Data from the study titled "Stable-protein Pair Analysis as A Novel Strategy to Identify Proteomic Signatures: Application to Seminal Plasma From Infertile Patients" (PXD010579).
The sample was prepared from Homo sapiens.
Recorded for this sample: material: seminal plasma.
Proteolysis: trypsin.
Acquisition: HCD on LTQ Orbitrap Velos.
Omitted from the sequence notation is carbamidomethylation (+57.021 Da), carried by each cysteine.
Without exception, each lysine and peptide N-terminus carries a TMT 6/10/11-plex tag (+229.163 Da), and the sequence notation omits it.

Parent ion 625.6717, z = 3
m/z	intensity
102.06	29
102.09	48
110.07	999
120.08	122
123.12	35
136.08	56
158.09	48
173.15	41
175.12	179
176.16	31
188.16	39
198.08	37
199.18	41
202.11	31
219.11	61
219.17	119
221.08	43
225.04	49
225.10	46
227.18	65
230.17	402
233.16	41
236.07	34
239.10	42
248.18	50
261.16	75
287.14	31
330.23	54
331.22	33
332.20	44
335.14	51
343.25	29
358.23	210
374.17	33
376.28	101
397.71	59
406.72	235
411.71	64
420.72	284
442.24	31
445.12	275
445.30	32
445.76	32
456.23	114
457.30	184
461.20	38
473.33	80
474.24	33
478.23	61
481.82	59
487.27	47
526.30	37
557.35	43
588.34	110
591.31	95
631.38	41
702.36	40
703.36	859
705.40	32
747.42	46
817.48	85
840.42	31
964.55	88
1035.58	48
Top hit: QVMDHAFLLLSSER
ID confidence: 99%
Error: +0.5 ppm; Backbone bonds with an ion: 10 of 13; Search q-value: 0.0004; Organism: Homo sapiens; Residues whose order the peaks leave open: S11-E13
Peak annotations:
y1: 175.12
y4: 478.23
y5: 591.31
y7: 817.48
y8: 964.55
y9: 1035.58
b1: 358.23
b2: 457.30
b3: 588.34
b4: 703.36
b5: 840.42
b5^2: 420.72
b6^2: 456.23
y1-NH3: 158.09
y2-NH3: 287.14
y3-NH3: 374.17
y4-NH3: 461.20
b5-H2O^2: 411.71
a1: 330.23
int LL-CO: 199.18
int AF: 219.11
int LL: 227.18
int FL-CO: 233.16
int FL: 261.16
int AFL: 332.20
imm(E): 102.06
imm(H): 110.07
imm(F): 120.08
whole tag: 230.17